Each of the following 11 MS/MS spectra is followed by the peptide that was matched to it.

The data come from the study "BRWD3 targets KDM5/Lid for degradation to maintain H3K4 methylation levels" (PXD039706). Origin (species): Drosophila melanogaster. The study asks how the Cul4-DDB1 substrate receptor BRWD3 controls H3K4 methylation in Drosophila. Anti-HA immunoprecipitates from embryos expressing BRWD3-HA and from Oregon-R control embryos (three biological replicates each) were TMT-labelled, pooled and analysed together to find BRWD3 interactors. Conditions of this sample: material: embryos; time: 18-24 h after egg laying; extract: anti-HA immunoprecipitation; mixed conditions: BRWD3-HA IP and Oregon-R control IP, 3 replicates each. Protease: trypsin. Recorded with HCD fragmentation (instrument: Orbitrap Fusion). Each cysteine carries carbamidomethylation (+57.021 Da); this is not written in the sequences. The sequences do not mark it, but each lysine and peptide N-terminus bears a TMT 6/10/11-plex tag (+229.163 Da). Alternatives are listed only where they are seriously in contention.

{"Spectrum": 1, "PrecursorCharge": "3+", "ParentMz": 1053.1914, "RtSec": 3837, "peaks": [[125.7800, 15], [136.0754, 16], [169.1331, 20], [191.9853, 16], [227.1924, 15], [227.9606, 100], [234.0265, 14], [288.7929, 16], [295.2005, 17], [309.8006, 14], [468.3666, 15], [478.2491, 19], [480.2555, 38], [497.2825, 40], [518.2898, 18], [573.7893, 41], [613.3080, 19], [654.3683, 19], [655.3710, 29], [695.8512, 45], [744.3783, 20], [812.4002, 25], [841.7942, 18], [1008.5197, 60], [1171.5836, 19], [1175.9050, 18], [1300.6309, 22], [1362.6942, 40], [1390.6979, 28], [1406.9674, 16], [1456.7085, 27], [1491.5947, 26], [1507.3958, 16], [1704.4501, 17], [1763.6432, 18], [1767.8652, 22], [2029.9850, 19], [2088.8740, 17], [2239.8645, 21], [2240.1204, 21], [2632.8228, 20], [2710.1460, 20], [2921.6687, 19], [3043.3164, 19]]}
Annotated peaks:
136.0754 → immonium Y
480.2555 → y4-NH3
497.2825 → y4
573.7893 → b9(2+)
613.3080 → b10-H2O(2+)
655.3710 → b4
695.8512 → b11(2+)
744.3783 → b12(2+)
812.4002 → y7
1008.5197 → y9
1171.5836 → y10
1300.6309 → y11
1362.6942 → a11
1390.6979 → b11
1456.7085 → y13
1767.8652 → y16
Rank 1: RGPDYGSPSPFPVDGVEYPVNSNPPQR
P(correct): 90%
Precursor error: +1.8 ppm | Bond coverage: 10 of 26 | Order not shown by the fragments: R1-D4, Y5-S9, P10-F11, V13-D14, G15-V16, P19-V20, N21-N23, P24-R27

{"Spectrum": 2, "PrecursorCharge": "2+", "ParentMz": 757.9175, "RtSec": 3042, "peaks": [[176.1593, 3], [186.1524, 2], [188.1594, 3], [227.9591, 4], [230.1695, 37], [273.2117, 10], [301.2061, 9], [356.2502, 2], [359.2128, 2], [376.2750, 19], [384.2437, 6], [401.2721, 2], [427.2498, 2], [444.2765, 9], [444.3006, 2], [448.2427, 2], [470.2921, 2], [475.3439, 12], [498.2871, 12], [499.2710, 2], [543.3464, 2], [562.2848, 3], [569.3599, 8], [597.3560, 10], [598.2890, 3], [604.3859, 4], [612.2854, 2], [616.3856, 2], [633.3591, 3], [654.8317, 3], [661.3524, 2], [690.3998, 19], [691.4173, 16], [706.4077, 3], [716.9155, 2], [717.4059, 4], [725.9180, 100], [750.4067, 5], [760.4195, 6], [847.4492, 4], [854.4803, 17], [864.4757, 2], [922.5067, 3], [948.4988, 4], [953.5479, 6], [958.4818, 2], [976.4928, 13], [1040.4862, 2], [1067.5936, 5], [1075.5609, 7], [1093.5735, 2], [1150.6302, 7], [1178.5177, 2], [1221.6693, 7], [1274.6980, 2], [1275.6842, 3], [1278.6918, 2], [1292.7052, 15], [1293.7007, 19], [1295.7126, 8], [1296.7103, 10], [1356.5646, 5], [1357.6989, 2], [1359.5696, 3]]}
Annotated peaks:
230.1695 → tag ion
273.2117 → a1
301.2061 → b1
376.2750 → y1
384.2437 → b2-CH4SO
448.2427 → b2
475.3439 → y2
498.2871 → b3-CH4SO
562.2848 → b3
597.3560 → b4-CH4SO
604.3859 → y3
633.3591 → a4
661.3524 → b4
691.4173 → y4
725.9180 → p-CH4SO(2+)
760.4195 → b5-CH4SO
847.4492 → b6-CH4SO
854.4803 → y5
953.5479 → y6
976.4928 → b7-CH4SO
1040.4862 → b7
1067.5936 → y7
1075.5609 → b8-CH4SO
1150.6302 → y8-CH4SO
Rank 1: AM(ox)NVYSEVK
P(correct): 99%
Precursor error: -0.8 ppm | Bond coverage: 8 of 8 | Order not shown by the fragments: none

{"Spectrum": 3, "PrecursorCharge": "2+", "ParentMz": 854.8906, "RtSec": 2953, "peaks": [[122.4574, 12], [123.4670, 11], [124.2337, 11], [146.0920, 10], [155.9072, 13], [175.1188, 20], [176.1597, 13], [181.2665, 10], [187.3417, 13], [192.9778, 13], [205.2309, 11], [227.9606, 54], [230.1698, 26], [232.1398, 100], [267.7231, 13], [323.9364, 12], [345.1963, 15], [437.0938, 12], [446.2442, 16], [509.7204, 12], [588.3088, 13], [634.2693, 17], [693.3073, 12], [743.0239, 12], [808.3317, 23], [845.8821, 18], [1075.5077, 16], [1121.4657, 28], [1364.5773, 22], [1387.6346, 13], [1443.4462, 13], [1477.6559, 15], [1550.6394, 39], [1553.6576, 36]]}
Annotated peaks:
175.1188 → y1
230.1698 → tag ion
232.1398 → y2
345.1963 → b1
446.2442 → a2
588.3088 → y6
634.2693 → b3
808.3317 → b5
845.8821 → p-H2O(2+)
1075.5077 → y11
1121.4657 → b8
1364.5773 → y13
Rank 1: DECSSGQQLGADGR
P(correct): 90%
Precursor error: -1.1 ppm | Bond coverage: 6 of 13 | Order not shown by the fragments: E2-C3, G6-Q8, L9-D12

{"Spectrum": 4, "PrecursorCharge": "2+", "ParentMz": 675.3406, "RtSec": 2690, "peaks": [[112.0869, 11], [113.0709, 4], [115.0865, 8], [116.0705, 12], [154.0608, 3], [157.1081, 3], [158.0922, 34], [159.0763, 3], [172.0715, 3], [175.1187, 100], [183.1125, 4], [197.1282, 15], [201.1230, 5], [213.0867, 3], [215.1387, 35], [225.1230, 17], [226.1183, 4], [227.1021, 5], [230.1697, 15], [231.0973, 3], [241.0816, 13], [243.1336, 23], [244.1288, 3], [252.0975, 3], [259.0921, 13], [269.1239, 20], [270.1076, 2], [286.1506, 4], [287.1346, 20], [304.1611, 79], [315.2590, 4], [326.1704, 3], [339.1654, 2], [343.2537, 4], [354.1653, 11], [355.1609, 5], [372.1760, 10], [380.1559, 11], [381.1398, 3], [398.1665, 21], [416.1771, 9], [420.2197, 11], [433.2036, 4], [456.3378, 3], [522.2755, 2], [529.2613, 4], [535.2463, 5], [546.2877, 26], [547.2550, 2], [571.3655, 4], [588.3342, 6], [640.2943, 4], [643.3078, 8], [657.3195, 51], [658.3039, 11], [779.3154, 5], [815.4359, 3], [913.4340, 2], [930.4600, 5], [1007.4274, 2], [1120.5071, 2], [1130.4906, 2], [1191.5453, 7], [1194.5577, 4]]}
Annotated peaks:
112.0869 → immonium R-NH3
157.1081 → y1-H2O
158.0922 → y1-NH3
175.1187 → y1
230.1697 → tag ion
315.2590 → a1
343.2537 → b1
420.2197 → y4
456.3378 → b2
535.2463 → y5
571.3655 → b3
779.3154 → y7
815.4359 → b5
930.4600 → b6
1007.4274 → y9
Rank 1: LIDEDDSSAR
P(correct): 99%
Precursor error: -0.5 ppm | Bond coverage: 6 of 9 | Order not shown by the fragments: E4-D5, S7-A9

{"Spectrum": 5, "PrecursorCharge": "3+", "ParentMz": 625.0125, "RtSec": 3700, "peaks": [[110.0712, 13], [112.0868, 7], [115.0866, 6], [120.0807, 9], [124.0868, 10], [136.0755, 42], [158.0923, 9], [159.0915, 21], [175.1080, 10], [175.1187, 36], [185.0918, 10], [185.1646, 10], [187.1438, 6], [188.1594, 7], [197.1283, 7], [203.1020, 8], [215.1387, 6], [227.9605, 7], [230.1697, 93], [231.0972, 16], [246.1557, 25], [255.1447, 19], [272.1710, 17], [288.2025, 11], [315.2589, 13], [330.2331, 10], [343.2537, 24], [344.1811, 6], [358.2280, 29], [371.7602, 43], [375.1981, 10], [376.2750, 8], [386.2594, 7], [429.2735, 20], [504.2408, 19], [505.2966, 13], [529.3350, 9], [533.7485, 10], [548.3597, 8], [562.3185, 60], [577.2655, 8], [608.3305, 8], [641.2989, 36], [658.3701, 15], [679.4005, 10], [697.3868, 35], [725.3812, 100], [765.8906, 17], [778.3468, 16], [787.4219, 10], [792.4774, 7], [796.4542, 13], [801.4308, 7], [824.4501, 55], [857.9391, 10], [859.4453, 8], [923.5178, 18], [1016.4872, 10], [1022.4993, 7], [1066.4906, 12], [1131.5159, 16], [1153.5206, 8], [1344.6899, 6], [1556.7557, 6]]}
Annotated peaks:
112.0868 → immonium R-NH3
158.0923 → y1-NH3
159.0915 → immonium W
175.1187 → y1
230.1697 → tag ion
255.1447 → y2-NH3
272.1710 → y2
315.2589 → a1
343.2537 → b1
371.7602 → y4(2+)
429.2735 → y5(2+)
529.3350 → b2
608.3305 → y8(2+)
658.3701 → b3
765.8906 → y10(2+)
787.4219 → b4
801.4308 → b9(2+)
1016.4872 → b6
1131.5159 → b7
1344.6899 → y9
Rank 1: LWEENDDLKPR
P(correct): 99%
Precursor error: +0.5 ppm | Bond coverage: 8 of 10 | Order not shown by the fragments: N5-D6, L8-K9

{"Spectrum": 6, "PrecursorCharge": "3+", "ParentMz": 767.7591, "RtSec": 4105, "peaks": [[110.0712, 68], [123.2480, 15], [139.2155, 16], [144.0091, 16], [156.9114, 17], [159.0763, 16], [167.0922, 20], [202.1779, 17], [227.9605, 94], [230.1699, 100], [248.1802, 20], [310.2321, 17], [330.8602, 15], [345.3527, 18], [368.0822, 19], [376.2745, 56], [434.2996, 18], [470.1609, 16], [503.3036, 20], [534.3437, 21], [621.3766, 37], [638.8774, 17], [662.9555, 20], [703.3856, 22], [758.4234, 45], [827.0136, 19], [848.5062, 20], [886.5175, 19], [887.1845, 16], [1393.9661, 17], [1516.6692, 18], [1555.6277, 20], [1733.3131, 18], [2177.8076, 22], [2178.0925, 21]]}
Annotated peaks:
230.1699 → tag ion
376.2745 → y1
503.3036 → b3
534.3437 → y3
621.3766 → y4
758.4234 → b6
848.5062 → y6
Rank 1: SVSPGTPWNQAVNISSAK
P(correct): 90%
Precursor error: +1.1 ppm | Bond coverage: 6 of 17 | Order not shown by the fragments: S1-S3, P4-T6, P7-V12, N13-I14, S16-A17

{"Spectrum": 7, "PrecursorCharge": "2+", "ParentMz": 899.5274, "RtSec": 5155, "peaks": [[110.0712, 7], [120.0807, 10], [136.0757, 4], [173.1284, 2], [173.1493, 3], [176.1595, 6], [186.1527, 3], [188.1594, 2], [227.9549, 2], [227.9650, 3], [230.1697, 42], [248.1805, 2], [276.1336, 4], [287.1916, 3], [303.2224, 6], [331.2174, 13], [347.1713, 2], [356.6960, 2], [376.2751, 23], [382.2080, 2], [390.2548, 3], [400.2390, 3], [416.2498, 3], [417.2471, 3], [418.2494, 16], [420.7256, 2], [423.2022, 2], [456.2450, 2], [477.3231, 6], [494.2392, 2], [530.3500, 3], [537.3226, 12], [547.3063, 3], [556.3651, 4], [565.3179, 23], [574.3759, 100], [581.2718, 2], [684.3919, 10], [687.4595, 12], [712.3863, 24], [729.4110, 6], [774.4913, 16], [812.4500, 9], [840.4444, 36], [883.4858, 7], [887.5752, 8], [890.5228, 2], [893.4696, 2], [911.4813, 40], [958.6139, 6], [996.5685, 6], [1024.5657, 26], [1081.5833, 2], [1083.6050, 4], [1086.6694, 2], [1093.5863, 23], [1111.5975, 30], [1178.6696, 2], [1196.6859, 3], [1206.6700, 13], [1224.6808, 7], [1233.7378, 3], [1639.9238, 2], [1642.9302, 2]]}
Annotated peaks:
120.0807 → immonium F
230.1697 → tag ion
276.1336 → int FQ
303.2224 → a1
331.2174 → b1
347.1713 → int FQA
376.2751 → y1
390.2548 → a2
400.2390 → b2-H2O
418.2494 → b2
423.2022 → int FFQ
477.3231 → y2
494.2392 → int FFQA
537.3226 → a3
547.3063 → b3-H2O
556.3651 → y3-H2O
565.3179 → b3
574.3759 → y3
684.3919 → a4
687.4595 → y4
712.3863 → b4
774.4913 → y5
812.4500 → a5
840.4444 → b5
883.4858 → a6
887.5752 → y6
890.5228 → p-H2O(2+)
893.4696 → b6-H2O
911.4813 → b6
958.6139 → y7
996.5685 → a7
1024.5657 → b7
1083.6050 → a8
1086.6694 → y8
1093.5863 → b8-H2O
1111.5975 → b8
1196.6859 → a9
1206.6700 → b9-H2O
1224.6808 → b9
1233.7378 → y9
Rank 1: TSFFQALSIPTK
P(correct): 99%
Precursor error: -2.2 ppm | Bond coverage: 11 of 11 | Order not shown by the fragments: none

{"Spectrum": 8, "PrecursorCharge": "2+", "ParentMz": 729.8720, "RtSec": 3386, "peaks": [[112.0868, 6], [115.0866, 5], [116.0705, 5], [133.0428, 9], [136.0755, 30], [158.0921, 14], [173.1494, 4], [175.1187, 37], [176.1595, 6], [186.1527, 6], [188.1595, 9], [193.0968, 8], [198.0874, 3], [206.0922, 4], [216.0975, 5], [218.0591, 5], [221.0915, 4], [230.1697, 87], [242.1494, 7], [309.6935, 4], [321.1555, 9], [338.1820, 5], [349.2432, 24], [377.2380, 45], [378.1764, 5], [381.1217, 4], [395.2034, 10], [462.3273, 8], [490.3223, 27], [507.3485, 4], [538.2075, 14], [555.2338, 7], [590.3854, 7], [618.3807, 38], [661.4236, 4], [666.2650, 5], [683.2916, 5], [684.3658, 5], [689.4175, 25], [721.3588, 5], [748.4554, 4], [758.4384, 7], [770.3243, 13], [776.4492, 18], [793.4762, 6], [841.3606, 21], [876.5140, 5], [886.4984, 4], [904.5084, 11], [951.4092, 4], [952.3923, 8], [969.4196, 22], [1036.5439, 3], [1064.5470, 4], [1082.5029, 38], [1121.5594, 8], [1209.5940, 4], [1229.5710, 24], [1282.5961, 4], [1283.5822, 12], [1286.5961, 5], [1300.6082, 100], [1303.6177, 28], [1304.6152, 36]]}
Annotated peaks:
112.0868 → immonium R-NH3
133.0428 → immonium C(cam)
136.0755 → immonium Y
158.0921 → y1-NH3
175.1187 → y1
193.0968 → int GY-CO
198.0874 → int SQ-H2O
216.0975 → int SQ
218.0591 → int CG
221.0915 → int GY
230.1697 → tag ion
242.1494 → int LQ
321.1555 → y2-NH3
338.1820 → y2
349.2432 → a1
377.2380 → b1
378.1764 → y3-NH3
381.1217 → int CGY
395.2034 → y3
462.3273 → a2
490.3223 → b2
538.2075 → y4-NH3
555.2338 → y4
590.3854 → a3
618.3807 → b3
661.4236 → a4
666.2650 → y5-NH3
683.2916 → y5
689.4175 → b4
721.3588 → p-NH3(2+)
748.4554 → a5
758.4384 → b5-H2O
770.3243 → y6
776.4492 → b5
841.3606 → y7
876.5140 → a6
886.4984 → b6-H2O
904.5084 → b6
951.4092 → y8-H2O
952.3923 → y8-NH3
969.4196 → y8
1036.5439 → a7
1064.5470 → b7
1082.5029 → y9
1121.5594 → b8
Rank 1: FLQASQCGYR
P(correct): 99%
Precursor error: +0.4 ppm | Bond coverage: 9 of 9 | Order not shown by the fragments: none

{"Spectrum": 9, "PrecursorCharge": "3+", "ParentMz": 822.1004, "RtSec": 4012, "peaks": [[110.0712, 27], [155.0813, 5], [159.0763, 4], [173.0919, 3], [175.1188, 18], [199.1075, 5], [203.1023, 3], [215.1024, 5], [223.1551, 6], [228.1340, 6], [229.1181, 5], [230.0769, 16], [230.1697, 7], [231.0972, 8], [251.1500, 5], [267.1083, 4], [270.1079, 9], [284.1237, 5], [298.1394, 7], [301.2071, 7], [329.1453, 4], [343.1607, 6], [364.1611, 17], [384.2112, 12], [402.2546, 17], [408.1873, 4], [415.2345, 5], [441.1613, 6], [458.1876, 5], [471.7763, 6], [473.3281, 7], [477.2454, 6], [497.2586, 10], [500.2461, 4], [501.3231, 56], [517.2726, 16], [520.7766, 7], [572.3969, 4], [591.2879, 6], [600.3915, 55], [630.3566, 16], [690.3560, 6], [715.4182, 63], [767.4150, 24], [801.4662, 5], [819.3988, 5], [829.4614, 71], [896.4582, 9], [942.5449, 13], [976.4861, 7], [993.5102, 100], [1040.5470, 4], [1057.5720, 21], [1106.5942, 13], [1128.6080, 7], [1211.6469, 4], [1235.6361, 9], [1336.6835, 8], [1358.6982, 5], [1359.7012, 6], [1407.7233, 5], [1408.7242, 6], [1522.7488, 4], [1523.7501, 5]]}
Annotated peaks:
110.0712 → immonium H
155.0813 → int AT-H2O
173.0919 → int AT
175.1188 → y1
203.1023 → int TE-CO
215.1024 → int VD
223.1551 → int HI-CO
228.1340 → int NL
229.1181 → int LD
230.0769 → int DN
230.1697 → tag ion
231.0972 → int TE
251.1500 → int HI
267.1083 → int EH
301.2071 → b1
329.1453 → int VDN
343.1607 → int DNL
364.1611 → int PEH
384.2112 → y6(2+)
402.2546 → b2
458.1876 → int DNLD
473.3281 → a3
477.2454 → int IPEH
497.2586 → y8(2+)
500.2461 → y4-NH3
501.3231 → b3
517.2726 → y4
572.3969 → a4
591.2879 → int PEHIN
600.3915 → b4
630.3566 → y5
690.3560 → int PEHINV
715.4182 → b5
767.4150 → y6
801.4662 → a6
829.4614 → b6
896.4582 → y7
942.5449 → b7
976.4861 → y8-NH3
993.5102 → y8
1040.5470 → b8-NH3
1057.5720 → b8
1106.5942 → y9
1128.6080 → b9
1211.6469 → b10-H2O
1235.6361 → y10
1336.6835 → y11
1358.6982 → b11
1359.7012 → b11 isotope
1407.7233 → y12
1408.7242 → y12 isotope
1522.7488 → y13
1523.7501 → y13 isotope
Rank 1: ATVVDNLDATEIPEHINVER
P(correct): 99%
Precursor error: -0.6 ppm | Bond coverage: 17 of 19 | Order not shown by the fragments: N17-E19

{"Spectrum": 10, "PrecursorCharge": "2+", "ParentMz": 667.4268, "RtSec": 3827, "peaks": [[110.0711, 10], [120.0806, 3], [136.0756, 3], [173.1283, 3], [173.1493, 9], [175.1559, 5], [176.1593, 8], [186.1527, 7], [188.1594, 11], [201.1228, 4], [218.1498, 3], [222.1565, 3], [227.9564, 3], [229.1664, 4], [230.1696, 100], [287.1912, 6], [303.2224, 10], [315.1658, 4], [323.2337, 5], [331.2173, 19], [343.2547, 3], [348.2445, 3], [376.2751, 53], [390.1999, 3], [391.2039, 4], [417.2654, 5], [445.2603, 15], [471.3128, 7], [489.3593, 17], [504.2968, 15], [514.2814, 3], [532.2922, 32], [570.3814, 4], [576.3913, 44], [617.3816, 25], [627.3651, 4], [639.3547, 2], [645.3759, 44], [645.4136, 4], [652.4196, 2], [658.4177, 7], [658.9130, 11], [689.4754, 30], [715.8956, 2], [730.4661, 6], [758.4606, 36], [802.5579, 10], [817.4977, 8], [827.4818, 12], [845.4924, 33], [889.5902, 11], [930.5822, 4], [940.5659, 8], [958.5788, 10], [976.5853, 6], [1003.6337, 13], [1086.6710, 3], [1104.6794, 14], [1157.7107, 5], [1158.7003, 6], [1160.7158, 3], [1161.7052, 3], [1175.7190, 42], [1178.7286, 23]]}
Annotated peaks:
173.1283 → int SL-CO
201.1228 → int SL
230.1696 → tag ion
303.2224 → a1
315.1658 → int NSL
331.2173 → b1
376.2751 → y1
417.2654 → a2
445.2603 → b2
489.3593 → y2
504.2968 → a3
514.2814 → b3-H2O
532.2922 → b3
576.3913 → y3
617.3816 → a4
627.3651 → b4-H2O
645.3759 → b4
658.4177 → p-H2O(2+)
658.9130 → p-NH3(2+)
689.4754 → y4
730.4661 → a5
758.4606 → b5
802.5579 → y5
817.4977 → a6
827.4818 → b6-H2O
845.4924 → b6
889.5902 → y6
930.5822 → a7
940.5659 → b7-H2O
958.5788 → b7
1003.6337 → y7
Rank 1: TNSLLSIK
P(correct): 99%
Precursor error: +0.6 ppm | Bond coverage: 7 of 7 | Order not shown by the fragments: none

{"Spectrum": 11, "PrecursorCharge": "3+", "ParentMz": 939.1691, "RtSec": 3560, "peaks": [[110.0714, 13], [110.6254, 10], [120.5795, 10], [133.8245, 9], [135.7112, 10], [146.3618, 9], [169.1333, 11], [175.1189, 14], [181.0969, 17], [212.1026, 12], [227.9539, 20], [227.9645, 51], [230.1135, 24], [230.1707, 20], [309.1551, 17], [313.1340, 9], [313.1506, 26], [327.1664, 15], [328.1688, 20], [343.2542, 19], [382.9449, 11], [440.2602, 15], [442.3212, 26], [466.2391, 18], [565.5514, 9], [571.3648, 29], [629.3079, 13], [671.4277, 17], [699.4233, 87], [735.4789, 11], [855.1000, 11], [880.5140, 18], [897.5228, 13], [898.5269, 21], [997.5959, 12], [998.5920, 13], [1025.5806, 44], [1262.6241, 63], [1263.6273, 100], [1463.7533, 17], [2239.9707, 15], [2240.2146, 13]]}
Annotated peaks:
110.0714 → immonium H
175.1189 → y1
230.1707 → tag ion
309.1551 → int QPT-H2O
327.1664 → int QPT
343.2542 → b1
442.3212 → b2
466.2391 → y3
571.3648 → b3
629.3079 → y4
671.4277 → a4
699.4233 → b4
897.5228 → b6
1025.5806 → b7
1262.6241 → y10
Rank 1: IVEQPTQVTQTVPVQTAHYYQR
P(correct): 90%
Precursor error: -0.4 ppm | Bond coverage: 10 of 21 | Order not shown by the fragments: P5-T6, V8-V12, P13-H18, Y20-Q21